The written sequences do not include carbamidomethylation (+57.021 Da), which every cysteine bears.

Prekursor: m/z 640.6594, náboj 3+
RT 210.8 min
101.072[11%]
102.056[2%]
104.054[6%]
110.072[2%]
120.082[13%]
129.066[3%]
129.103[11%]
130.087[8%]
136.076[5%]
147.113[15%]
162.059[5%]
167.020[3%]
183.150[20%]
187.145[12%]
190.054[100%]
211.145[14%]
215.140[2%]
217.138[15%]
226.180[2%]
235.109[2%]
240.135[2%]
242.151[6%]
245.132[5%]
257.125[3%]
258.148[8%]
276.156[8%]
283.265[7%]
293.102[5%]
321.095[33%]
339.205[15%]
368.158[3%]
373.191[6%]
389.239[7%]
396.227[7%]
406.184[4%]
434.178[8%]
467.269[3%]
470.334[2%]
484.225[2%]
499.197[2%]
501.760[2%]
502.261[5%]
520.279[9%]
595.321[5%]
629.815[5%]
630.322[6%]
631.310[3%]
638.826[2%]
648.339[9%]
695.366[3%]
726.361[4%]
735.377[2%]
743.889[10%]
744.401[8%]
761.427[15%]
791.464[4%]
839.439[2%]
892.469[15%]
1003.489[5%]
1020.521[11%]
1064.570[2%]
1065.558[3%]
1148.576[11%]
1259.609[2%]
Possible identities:
#1 (ac)-M(ox)MLPLQGAQMLQMLEK: likely
#2 (ac)-MM(ox)LPLQGAQMLQMLEK: long shot
The peaks do not settle the modification site.
Protein match: Glycine N-acyltransferase (GLYAT, Q6IB77); Protein positions: 1-16
Explained peaks, taking the likeliest candidate: y1 = 147.11, y2 = 276.16, y3 = 389.24, y4 = 520.28, y5 = 648.34, y6 = 761.43, y7 = 892.47, y8 = 1020.52, y10 = 1148.58, y11^2 = 638.83, y12^2 = 695.37, y13^2 = 743.89, b1 = 190.05, b2 = 321.10, b3 = 434.18, y1-H2O = 129.10, y1-NH3 = 130.09, y2-H2O = 258.15, y4-H2O = 502.26, y5-H2O = 630.32, y5-NH3 = 631.31, y6-NH3 = 744.40, y8-NH3 = 1003.49, y8-H2O^2 = 501.76, y11-NH3 = 1259.61, y11-H2O^2 = 629.82, y13-NH3^2 = 735.38, a1 = 162.06, a2 = 293.10, a3 = 406.18, internal GA = 129.07, internal LP-CO = 183.15, internal LP = 211.15, internal ML-CO = 217.14, internal LQ = 242.15, internal ML = 245.13, internal QGA = 257.13, internal PLQ = 339.21, internal QML = 373.19, internal PLQG = 396.23, internal PLQGAQ = 595.32, immonium Q = 101.07, immonium E = 102.06, immonium M = 104.05

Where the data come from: The sample material stems from Homo sapiens. The sample: method: Q Exactive, LC-MS/MS. The digestion used trypsin. Dissociation method: HCD.